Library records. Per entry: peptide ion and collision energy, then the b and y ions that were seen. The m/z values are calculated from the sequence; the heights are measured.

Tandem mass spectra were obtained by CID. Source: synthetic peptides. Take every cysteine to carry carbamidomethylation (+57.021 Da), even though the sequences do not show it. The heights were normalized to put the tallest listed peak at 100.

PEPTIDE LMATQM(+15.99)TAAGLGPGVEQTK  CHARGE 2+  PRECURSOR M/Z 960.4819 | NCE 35
<pre>
[376.219, 3] <y3>
[505.262, 14] <y4>
[528.788, 1] <y11++>
[545.275, 2] <b5>
[604.330, 3] <y5>
[661.352, 3] <y6>
[688.348, 3] <y14++>
[692.311, 2] <b6>
[752.377, 3] <y15++>
[758.404, 39] <y7>
[793.358, 4] <b7>
[802.901, 4] <y16++>
[815.426, 100] <y8>
[838.420, 8] <y17++>
[864.395, 8] <b8>
[928.510, 23] <y9>
[935.432, 16] <b9>
[985.531, 52] <y10>
[992.454, 5] <b10>
[1056.568, 31] <y11>
[1105.538, 29] <b11>
[1127.605, 14] <y12>
[1162.559, 12] <b12>
[1228.653, 11] <y13>
[1316.634, 1] <b14>
[1375.689, 9] <y14>
[1415.702, 7] <b15>
[1503.747, 2] <y15>
[1544.745, 4] <b16>
[1672.803, 2] <b17>
[1773.851, 2] <b18>
</pre>

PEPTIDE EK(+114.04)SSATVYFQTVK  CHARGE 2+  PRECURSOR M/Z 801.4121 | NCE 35
<pre>
[246.181, 2] <y2>
[347.229, 10] <y3>
[372.188, 15] <b2>
[409.206, 2] <b7++>
[442.747, 5] <y7++>
[459.220, 8] <b3>
[475.287, 15] <y4>
[493.271, 5] <y8++>
[528.790, 6] <y9++>
[546.252, 5] <b4>
[564.272, 6] <b9++>
[572.306, 5] <y10++>
[615.822, 3] <y11++>
[617.289, 6] <b5>
[622.356, 36] <y5>
[628.301, 5] <b10++>
[678.825, 6] <b11++>
[718.337, 7] <b6>
[728.359, 11] <b12++>
[736.891, 15] <y12++>
[785.419, 100] <y6>
[817.405, 11] <b7>
[884.488, 39] <y7>
[980.468, 6] <b8>
[985.535, 47] <y8>
[1056.572, 21] <y9>
[1127.537, 4] <b9>
[1143.604, 28] <y10>
[1230.636, 63] <y11>
[1255.595, 3] <b10>
[1356.643, 3] <b11>
[1455.711, 4] <b12>
</pre>

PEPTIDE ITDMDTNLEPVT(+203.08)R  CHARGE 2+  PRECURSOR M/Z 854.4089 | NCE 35
<pre>
[330.166, 3] <b3>
[461.206, 2] <b4>
[479.246, 2] <y2>
[566.796, 2] <y8++>
[576.233, 12] <b5>
[578.314, 4] <y3>
[675.367, 96] <y4>
[677.281, 5] <b6>
[747.343, 8] <y11++>
[791.324, 21] <b7>
[797.867, 5] <y12++>
[804.410, 41] <y5>
[904.408, 34] <b8>
[917.494, 10] <y6>
[1031.537, 6] <y7>
[1033.451, 100] <b9>
[1130.503, 2] <b10>
[1132.584, 12] <y8>
[1229.572, 12] <b11>
[1247.611, 4] <y9>
[1533.699, 3] <b12>
</pre>

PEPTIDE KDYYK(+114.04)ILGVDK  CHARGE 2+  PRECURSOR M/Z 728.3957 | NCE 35
<pre>
[244.129, 20] <b2>
[262.140, 45] <y2>
[361.208, 14] <y3>
[407.193, 18] <b3>
[418.230, 100] <y4>
[443.771, 1] <y7++>
[463.243, 2] <b6++>
[519.785, 7] <b7++>
[525.303, 11] <y8++>
[531.314, 78] <y5>
[548.295, 4] <b8++>
[570.256, 17] <b4>
[597.830, 10] <b9++>
[606.835, 21] <y9++>
[644.398, 76] <y6>
[655.343, 13] <b10++>
[664.348, 23] <y10++>
[812.394, 48] <b5>
[886.536, 60] <y7>
[925.478, 64] <b6>
[1038.562, 89] <b7>
[1049.599, 45] <y8>
[1095.583, 16] <b8>
[1194.652, 87] <b9>
[1212.662, 64] <y9>
[1309.679, 49] <b10>
[1327.689, 88] <y10>
</pre>

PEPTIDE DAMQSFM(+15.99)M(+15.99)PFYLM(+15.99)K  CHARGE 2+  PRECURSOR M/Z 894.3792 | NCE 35
<pre>
[294.148, 18] <y2>
[318.112, 11] <b3>
[407.232, 50] <y3>
[446.170, 11] <b4>
[533.202, 11] <b5>
[554.747, 5] <y8++>
[570.296, 61] <y4>
[628.282, 3] <y9++>
[671.798, 8] <y10++>
[680.271, 11] <b6>
[717.364, 11] <y5>
[735.827, 47] <y11++>
[801.347, 68] <y12++>
[814.417, 100] <y6>
[827.306, 21] <b7>
[836.866, 55] <y13++>
[961.452, 42] <y7>
[974.342, 42] <b8>
[1071.394, 5] <b9>
[1108.488, 53] <y8>
[1218.463, 34] <b10>
[1255.556, 39] <y9>
[1342.588, 82] <y10>
[1381.526, 53] <b11>
[1470.647, 8] <y11>
[1494.610, 21] <b12>
[1641.646, 24] <b13>
</pre>

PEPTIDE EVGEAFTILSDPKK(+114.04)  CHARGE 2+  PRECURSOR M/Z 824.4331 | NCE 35
<pre>
[261.156, 12] <y1>
[286.140, 1] <b3>
[389.251, 3] <y2>
[415.182, 2] <b4>
[457.769, 2] <y7++>
[486.303, 100] <y3>
[508.293, 1] <y8++>
[601.330, 10] <y4>
[617.346, 3] <y10++>
[633.288, 8] <b6>
[681.867, 6] <y11++>
[688.362, 29] <y5>
[694.359, 4] <b13++>
[710.378, 11] <y12++>
[734.336, 14] <b7>
[759.912, 10] <y13++>
[801.446, 43] <y6>
[847.420, 9] <b8>
[914.531, 16] <y7>
[960.504, 14] <b9>
[1015.578, 23] <y8>
[1047.536, 6] <b10>
[1162.647, 38] <y9>
[1233.684, 12] <y10>
[1362.726, 1] <y11>
[1387.710, 7] <b13>
[1419.748, 1] <y12>
</pre>

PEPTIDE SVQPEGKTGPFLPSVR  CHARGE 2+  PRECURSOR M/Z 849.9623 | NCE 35
<pre>
[315.166, 3] <b3>
[412.219, 11] <b4>
[458.272, 25] <y4>
[541.262, 2] <b5>
[571.356, 7] <y5>
[579.835, 11] <y11++>
[598.283, 2] <b6>
[644.356, 2] <y12++>
[692.883, 100] <y13++>
[718.425, 1] <y6>
[726.378, 2] <b7>
[756.912, 4] <y14++>
[806.446, 2] <y15++>
[815.477, 13] <y7>
[827.426, 10] <b8>
[872.499, 22] <y8>
[884.447, 3] <b9>
[973.547, 34] <y9>
[1101.641, 4] <y10>
[1128.568, 2] <b11>
[1158.663, 12] <y11>
[1241.652, 10] <b12>
[1287.706, 3] <y12>
[1384.758, 32] <y13>
[1524.806, 2] <b15>
</pre>